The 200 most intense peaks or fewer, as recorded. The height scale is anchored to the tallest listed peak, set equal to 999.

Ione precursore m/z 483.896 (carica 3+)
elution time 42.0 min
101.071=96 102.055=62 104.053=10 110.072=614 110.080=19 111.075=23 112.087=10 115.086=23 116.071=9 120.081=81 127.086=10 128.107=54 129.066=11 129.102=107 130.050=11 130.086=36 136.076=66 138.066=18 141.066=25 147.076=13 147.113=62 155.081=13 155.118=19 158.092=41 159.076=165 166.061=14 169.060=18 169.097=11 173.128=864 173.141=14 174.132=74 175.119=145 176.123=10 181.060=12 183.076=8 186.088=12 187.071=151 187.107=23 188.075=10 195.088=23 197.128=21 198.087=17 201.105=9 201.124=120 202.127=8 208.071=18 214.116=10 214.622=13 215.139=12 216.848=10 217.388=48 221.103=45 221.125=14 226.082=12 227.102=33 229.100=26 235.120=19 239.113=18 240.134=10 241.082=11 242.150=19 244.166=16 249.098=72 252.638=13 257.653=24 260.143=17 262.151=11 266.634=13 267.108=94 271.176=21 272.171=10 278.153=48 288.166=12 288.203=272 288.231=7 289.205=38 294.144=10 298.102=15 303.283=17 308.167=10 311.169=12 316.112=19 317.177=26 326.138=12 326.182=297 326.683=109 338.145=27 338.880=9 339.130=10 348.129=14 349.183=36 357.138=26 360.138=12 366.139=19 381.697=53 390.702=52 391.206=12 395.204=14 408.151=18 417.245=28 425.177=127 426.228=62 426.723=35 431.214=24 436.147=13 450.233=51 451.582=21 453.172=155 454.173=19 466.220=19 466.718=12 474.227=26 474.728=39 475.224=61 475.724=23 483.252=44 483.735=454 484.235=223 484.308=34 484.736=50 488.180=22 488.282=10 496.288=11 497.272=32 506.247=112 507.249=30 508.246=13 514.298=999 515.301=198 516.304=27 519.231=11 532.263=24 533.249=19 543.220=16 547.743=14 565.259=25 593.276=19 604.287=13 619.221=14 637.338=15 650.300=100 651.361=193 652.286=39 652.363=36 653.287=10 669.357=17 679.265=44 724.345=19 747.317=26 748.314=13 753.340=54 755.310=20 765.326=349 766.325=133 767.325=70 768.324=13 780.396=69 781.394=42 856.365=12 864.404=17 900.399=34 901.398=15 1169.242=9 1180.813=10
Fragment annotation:
ion	m/z
immonium H	110.072
y1	175.119
a1	101.071
immonium F	120.081
y7	753.340
y4	450.233
y1-NH3	158.092
y6	652.286
y3	349.183
y8	900.399
y5	565.259
b5-H2O	532.263
immonium H isotope	111.075
b5-NH3	533.249
y8 isotope	901.398
y10^2	547.743
b4-H2O	395.204
b5-H2O^2	266.634
y11^2	604.287
b2-NH3	226.082
y2	262.151
y9^2	519.231
immonium R-NH3	112.087
y6 isotope	653.287
y1 isotope	176.123
Candidates, best first:
#1 QNLGHFTSDTSSR [98%]
Modified residues: none
Chemical formula: C59H92N20O23
Share of listed intensity explained: 15%
Backbone bonds with an ion: 11 of 12
From protein: Tomoregulin-1 (TMEFF1, Q8IYR6)
Location: 366-378
Observed mass: 1448.666 Da

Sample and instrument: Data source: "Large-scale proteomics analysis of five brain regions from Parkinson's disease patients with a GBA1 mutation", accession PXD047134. The sample analysed here came from Homo sapiens. Digestion of the proteins employed trypsin. Which instrument and fragmentation? Q Exactive HF and HCD.